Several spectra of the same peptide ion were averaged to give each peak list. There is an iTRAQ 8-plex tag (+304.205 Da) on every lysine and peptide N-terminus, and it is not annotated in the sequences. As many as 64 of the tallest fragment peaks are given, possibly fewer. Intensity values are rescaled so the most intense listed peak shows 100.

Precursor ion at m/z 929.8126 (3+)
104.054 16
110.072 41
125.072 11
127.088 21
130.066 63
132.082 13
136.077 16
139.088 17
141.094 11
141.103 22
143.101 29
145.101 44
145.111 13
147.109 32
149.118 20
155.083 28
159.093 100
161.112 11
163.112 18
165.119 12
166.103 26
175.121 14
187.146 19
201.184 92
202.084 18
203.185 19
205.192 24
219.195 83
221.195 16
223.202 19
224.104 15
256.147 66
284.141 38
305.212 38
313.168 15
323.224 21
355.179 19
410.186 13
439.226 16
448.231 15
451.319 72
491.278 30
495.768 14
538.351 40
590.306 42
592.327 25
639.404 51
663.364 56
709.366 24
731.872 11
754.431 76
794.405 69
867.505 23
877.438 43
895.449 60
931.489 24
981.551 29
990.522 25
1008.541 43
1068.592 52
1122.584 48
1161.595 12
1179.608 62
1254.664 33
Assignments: 104.05 is imm(M) | 127.09 is int. GP-CO | 155.08 is int. GP | 159.09 is imm(W) | 202.08 is int. SN | 256.15 is int. PW-CO | 284.14 is int. PW | 305.21 is whole tag | 355.18 is int. PWA | 451.32 is y1 | 491.28 is b2 | 538.35 is y2 | 592.33 is b3 | 639.40 is y3 | 663.36 is b4 | 754.43 is y4 | 794.41 is b5 | 867.51 is y5 | 877.44 is b6-H2O | 895.45 is b6 | 981.55 is y6 | 990.52 is b7-H2O | 1008.54 is b7 | 1068.59 is y7 | 1122.58 is b8 | 1161.60 is b9-H2O | 1179.61 is b9 | 1254.66 is y8
Interpretation: GETAMTINGPWAWSNIDTSK - near certain, 99%
PTMs: only the fixed ones | Calculated monoisotopic mass: 2786.4159 Da | Explained intensity: 57% | From protein: Maltose/maltodextrin-binding periplasmic protein (malE, P0AEX9) | Residues: 246-265 | Order not fixed by the main ion series: G1-E2, P10-A12

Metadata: The sample under study is from Escherichia coli. Fragmentation was carried out by HCD.